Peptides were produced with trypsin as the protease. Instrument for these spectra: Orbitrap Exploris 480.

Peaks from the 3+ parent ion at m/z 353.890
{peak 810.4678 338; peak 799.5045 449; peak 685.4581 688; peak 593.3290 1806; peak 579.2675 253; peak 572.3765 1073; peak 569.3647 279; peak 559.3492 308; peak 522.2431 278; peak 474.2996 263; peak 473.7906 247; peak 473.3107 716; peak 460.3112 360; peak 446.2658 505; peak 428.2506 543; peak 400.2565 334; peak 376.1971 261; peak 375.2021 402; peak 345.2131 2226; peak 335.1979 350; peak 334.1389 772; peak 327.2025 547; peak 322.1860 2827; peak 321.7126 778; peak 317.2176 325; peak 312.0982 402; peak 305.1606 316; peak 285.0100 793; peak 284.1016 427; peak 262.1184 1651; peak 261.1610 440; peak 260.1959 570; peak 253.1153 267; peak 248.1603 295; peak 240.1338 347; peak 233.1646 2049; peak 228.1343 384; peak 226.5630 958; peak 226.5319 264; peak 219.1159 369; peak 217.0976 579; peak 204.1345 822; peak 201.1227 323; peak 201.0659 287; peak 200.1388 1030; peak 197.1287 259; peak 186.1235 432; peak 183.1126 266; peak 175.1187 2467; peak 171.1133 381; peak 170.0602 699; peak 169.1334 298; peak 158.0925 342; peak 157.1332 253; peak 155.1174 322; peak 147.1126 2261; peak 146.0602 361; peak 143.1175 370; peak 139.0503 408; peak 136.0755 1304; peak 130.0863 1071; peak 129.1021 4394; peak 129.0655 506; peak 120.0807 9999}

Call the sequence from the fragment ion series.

The precursor is at m/z 353.890, its charge is 3+, and its neutral mass is 1058.648 Da.

y series read C-terminus first; origin at water plus a proton (19.018):
y1 147.1126: +128.0948 = K
y2 248.1603: +101.0477 = T
y3 345.2131: +97.0528 = P
y4 473.3107: +128.0976 = K
y5 572.3765: +99.0658 = V
y6 685.4581: +113.0816 = L/I
y7 799.5045: +114.0464 = N
Beyond the last y ion, up to the whole peptide (MH+): 260.15 = a gap consistent with F + L/I

The b ladder begins at 1.007 (a proton) and is read from the N-terminus:
b2 261.1610: +260.1537 = a gap consistent with F + L/I
b3 375.2021: +114.0411 = N

Reading, N- to C-terminus: <gap 260.1537>NLVKPTK (unresolved stretches are given as masses). Leu and Ile weigh the same, so both are written L.

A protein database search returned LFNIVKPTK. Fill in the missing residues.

LF accounts for the 260.1537 gap (calc. 260.152).
Total: 1058.649 Da calculated, 1058.648 Da from the precursor.

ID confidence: confident
Peak identities: imm. F = 120.0807 | y1-H2O = 129.1021 | y1-NH3 = 130.0863 | y1 = 147.1126 | internal NI-CO = 200.1388 | internal NI = 228.1343 | a2 = 233.1646 | y2 = 248.1603 | b2 = 261.1610 | internal FN = 262.1184 | y3-H2O = 327.2025 | y3 = 345.2131 | b3 = 375.2021 | y7²⁺ = 400.2565 | y4 = 473.3107 | y8²⁺ = 473.7906 | y5 = 572.3765 | y6 = 685.4581 | y7 = 799.5045